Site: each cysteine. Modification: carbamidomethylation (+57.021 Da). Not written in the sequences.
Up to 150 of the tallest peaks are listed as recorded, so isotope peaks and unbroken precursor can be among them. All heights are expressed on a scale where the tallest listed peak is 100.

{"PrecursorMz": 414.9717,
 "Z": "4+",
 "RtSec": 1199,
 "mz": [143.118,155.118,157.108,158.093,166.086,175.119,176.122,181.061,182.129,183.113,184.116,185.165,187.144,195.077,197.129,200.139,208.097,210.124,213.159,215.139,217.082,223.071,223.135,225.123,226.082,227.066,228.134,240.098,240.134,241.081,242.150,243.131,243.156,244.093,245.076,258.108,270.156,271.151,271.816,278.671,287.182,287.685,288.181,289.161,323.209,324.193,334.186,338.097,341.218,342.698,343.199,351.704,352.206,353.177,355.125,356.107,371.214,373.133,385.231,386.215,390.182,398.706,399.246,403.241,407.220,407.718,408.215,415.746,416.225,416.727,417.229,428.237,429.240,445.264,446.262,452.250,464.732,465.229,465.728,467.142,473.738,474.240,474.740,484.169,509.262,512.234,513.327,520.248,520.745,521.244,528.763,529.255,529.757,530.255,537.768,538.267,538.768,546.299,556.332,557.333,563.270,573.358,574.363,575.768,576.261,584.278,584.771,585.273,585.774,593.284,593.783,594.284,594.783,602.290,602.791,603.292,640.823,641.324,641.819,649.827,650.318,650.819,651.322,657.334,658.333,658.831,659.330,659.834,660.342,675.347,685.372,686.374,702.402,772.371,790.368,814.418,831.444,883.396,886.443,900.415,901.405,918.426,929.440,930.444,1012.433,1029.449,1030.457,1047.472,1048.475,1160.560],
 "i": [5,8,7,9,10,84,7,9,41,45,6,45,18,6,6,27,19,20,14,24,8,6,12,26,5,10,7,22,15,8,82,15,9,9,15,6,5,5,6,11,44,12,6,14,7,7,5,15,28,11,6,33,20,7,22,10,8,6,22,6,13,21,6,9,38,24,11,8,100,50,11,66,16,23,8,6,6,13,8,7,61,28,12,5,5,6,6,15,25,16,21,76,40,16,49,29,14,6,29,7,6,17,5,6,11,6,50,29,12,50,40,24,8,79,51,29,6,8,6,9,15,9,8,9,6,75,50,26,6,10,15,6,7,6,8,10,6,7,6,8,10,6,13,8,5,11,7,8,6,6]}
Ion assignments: 175.12 -> y(1); 242.15 -> b(2); 602.29 -> y(10)^2; 529.26 -> y(9)-NH3^2; 658.83 -> y(11)^2; 428.24 -> y(4)-NH3; 473.74 -> y(8)^2; 602.79 -> y(10)^2 13C; 593.28 -> y(10)-H2O^2; 659.33 -> y(11)^2 13C; 537.77 -> y(9)^2; 185.17 -> int. VL-CO; 287.18 -> y(5)^2; 529.76 -> y(9)-NH3^2 13C; 593.78 -> y(10)-H2O^2 13C; 407.22 -> y(7)-H2O^2; 351.70 -> y(6)^2; 538.27 -> y(9)^2 13C; 603.29 -> y(10)^2 13C2; 556.33 -> y(5)-NH3; 341.22 -> b(3); 474.24 -> y(8)^2 13C; 200.14 -> int. QV-CO; 659.83 -> y(11)^2 13C2; 225.12 -> b(2)-NH3; 407.72 -> y(7)-H2O^2 13C; 594.28 -> y(10)-H2O^2 13C2; 445.26 -> y(4); 355.13 -> int. EQD-H2O; 240.10 -> int. EQ-H2O; 528.76 -> y(9)-H2O^2; 352.21 -> y(6)^2 13C; 573.36 -> y(5); 530.26 -> y(9)-NH3^2 13C2; 429.24 -> y(4)-NH3 13C; 650.32 -> y(11)-NH3^2; 685.37 -> y(6)-NH3; 245.08 -> int. DE; 538.77 -> y(9)^2 13C2; 213.16 -> int. VL; 465.23 -> y(8)-NH3^2; 929.44 -> y(8)-NH3; 474.74 -> y(8)^2 13C2; 223.14 -> y(4)^2; 287.69 -> y(5)^2 13C; 342.70 -> y(6)-H2O^2; 278.67 -> y(5)-NH3^2; 227.07 -> int. DE-H2O; 814.42 -> y(7)-NH3; 650.82 -> y(11)-NH3^2 13C; 158.09 -> y(1)-NH3; 244.09 -> int. QD; 649.83 -> y(11)-H2O^2; 217.08 -> int. DE-CO; 651.32 -> y(11)-NH3^2 13C2; 930.44 -> y(8)-NH3 13C; 594.78 -> y(10)-H2O^2 13C3; 465.73 -> y(8)-NH3^2 13C; 371.21 -> y(3)-NH3; 324.19 -> b(3)-NH3; 702.40 -> y(6); 323.21 -> b(3)-H2O; 228.13 -> int. QV; 557.33 -> y(5)-NH3 13C; 157.11 -> y(1)-H2O; 176.12 -> y(1) 13C; 686.37 -> y(6)-NH3 13C; 258.11 -> int. EQ; 831.44 -> y(7); 343.20 -> y(6)-H2O^2 13C; 399.25 -> int. KGGR; 373.13 -> int. EQD; 464.73 -> y(8)-H2O^2; 574.36 -> y(5) 13C; 271.15 -> int. GGR
Candidate sequences: {"IQVLEQDEEKGGRR": "very high, 99%"}
PTMs: none | Molecular formula: C68H117N23O25 | Monoisotopic mass: 1655.8591 Da | Precursor mass error: -0.8 ppm | Bonds covered: 10 of 13 | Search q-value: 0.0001 | Protein match: 40S ribosomal protein S19 (MMYC01_208147, A0A175VTZ4) | Protein's organism: Madurella mycetomatis | Precursor neutral mass: 1655.858 Da

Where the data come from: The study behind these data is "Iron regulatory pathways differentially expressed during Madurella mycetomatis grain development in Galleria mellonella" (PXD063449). organism=Madurella mycetomatis. Experimental condition: strain: MM55; material: mycelia; treatment: iron limitation; time: 7 days; medium: iron-deplete yeast nitrogen base with glucose and glutamine, pH 6.5; extract: SDS lysate, FASP tryptic digest. Protease for the digest: trypsin. These are HCD spectra acquired on Q Exactive.